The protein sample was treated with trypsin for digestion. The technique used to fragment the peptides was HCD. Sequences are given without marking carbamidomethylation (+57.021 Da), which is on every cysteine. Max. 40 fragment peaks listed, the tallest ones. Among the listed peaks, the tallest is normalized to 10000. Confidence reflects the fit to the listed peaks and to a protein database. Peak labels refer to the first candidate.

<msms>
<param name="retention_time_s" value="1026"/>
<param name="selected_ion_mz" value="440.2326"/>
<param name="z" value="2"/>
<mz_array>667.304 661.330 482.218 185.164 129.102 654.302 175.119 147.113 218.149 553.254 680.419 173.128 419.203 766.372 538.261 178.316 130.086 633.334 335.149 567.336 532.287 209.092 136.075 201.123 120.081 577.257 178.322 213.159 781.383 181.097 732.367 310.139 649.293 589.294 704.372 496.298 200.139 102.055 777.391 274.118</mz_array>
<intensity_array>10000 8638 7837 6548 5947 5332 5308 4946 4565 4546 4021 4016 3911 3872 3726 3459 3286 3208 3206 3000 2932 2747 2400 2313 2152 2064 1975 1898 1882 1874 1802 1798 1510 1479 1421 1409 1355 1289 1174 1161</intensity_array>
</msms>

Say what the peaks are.
667.304 (y5), 185.164 (a2), 175.119 (y1), 766.372 (y6), 538.261 (y4), 136.075 (immonium Y), 213.159 (b2), 649.293 (y5-H2O), 102.055 (immonium E)

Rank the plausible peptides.
IVEAYER
ID confidence: 95%

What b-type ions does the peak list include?
b2.

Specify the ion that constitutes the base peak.
At m/z 667.304: y5, corresponding to the last 5 residues (EAYER), charge 1+.

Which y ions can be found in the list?
y1, y4, y5 and y6.

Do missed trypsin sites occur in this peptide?
Missed sites: 0.